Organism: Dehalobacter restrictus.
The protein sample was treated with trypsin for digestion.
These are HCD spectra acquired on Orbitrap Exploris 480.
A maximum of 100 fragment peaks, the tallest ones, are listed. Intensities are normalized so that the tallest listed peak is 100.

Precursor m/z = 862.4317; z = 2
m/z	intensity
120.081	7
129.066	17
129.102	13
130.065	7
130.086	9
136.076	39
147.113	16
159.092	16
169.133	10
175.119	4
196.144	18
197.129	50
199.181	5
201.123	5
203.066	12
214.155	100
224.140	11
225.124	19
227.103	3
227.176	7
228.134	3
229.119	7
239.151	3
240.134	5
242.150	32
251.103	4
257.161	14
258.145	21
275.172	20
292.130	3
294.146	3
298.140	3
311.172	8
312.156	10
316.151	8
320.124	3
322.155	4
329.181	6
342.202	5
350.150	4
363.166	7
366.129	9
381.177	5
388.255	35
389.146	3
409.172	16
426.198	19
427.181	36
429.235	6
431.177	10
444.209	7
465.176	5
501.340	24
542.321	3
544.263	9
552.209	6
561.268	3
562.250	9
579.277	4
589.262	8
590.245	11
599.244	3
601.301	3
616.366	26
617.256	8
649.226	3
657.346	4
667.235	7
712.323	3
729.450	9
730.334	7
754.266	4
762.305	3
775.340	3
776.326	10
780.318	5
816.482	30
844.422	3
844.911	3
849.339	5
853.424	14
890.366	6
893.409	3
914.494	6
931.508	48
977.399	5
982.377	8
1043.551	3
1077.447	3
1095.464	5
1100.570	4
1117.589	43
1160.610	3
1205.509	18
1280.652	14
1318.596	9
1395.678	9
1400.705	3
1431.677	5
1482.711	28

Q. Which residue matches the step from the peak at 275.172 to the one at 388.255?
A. Gap 113.083: leucine or isoleucine (L/I), residue mass 113.084.

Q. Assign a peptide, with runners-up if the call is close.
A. QISDYWDSIDILQK (99%)

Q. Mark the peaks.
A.
y1 147.113
y2 275.172
y3 388.255
y4 501.340
y5 616.366
y6 729.450
y7 816.482
y8 931.508
y9 1117.589
y10 1280.652
y11 1395.678
y12 1482.711
b2 242.150
b3 329.181
b4 444.209
y1-H2O 129.102
y1-NH3 130.086
y2-H2O 257.161
y2-NH3 258.145
y9-NH3 1100.570
b2-H2O 224.140
b2-NH3 225.124
b3-H2O 311.172
b3-NH3 312.156
b4-H2O 426.198
b4-NH3 427.181
b5-H2O 589.262
b5-NH3 590.245
b6-H2O 775.340
b6-NH3 776.326
b7-H2O 890.366
b8-H2O 977.399
b10-H2O 1205.509
b11-H2O 1318.596
b12-H2O 1431.677
a2 214.155
precursor-H2O 2+ 853.424
internal IL-CO 199.181
internal IS 201.123
internal SD 203.066
internal IL 227.176
internal ID 229.119
internal ISD-H2O 298.140
internal ISD 316.151
internal YW-CO 322.155
internal IDI 342.202
internal YW 350.150
internal SDY 366.129
internal WDS 389.146
internal SIDI 429.235
internal DSID 431.177
internal DYW 465.176
internal SDYW 552.209
imm Y 136.076
imm W 159.092